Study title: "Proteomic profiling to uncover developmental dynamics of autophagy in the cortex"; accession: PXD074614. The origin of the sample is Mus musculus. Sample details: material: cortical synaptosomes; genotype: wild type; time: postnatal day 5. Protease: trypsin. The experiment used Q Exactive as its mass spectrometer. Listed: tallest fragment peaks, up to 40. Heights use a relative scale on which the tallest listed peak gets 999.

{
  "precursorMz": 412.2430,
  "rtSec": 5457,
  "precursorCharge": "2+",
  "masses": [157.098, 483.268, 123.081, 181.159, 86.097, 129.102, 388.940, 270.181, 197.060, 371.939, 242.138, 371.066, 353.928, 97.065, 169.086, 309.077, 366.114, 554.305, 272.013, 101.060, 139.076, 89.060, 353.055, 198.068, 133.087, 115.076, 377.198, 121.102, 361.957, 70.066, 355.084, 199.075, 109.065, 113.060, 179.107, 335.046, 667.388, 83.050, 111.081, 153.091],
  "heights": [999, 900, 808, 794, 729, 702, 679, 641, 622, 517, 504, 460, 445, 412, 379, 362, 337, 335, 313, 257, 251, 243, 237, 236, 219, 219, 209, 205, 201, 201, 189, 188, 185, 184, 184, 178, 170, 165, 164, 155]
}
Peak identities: 70.066 (imm P), 86.097 (imm L/I), 129.102 (a(1)), 157.098 (b(1)), 242.138 (y(5)^2+), 270.181 (b(2)), 483.268 (y(5)), 554.305 (y(6)), 667.388 (y(7))
Best hit: (carb)-ILAPPGGR, probability 0.40